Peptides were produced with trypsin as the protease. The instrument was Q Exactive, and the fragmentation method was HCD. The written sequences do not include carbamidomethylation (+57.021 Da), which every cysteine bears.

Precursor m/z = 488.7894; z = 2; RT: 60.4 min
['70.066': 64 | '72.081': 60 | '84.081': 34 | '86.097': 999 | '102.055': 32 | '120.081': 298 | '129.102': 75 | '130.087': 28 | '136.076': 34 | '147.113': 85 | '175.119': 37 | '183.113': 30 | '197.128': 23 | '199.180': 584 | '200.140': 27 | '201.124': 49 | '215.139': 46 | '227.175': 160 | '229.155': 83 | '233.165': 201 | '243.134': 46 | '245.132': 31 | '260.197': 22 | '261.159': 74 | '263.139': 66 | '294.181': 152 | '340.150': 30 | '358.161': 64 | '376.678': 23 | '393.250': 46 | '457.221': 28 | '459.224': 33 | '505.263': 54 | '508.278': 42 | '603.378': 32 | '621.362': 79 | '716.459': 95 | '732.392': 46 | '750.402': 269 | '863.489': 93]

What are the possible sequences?
LLELDVFK (prob. 0.99)

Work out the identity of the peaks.
immonium V	72.081
immonium K-NH3	84.081
immonium L/I	86.097
immonium E	102.055
immonium F	120.081
y1-H2O	129.102
y1-NH3	130.087
y1	147.113
a2	199.180
int LE-CO	215.139
b2	227.175
int LE	243.134
y2	294.181
int ELD-H2O	340.150
int ELD	358.161
y3	393.250
y4	508.278
y5	621.362
y6-H2O	732.392
y6	750.402
y7	863.489

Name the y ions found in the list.
y1, y2, y3, y4, y5, y6 and y7.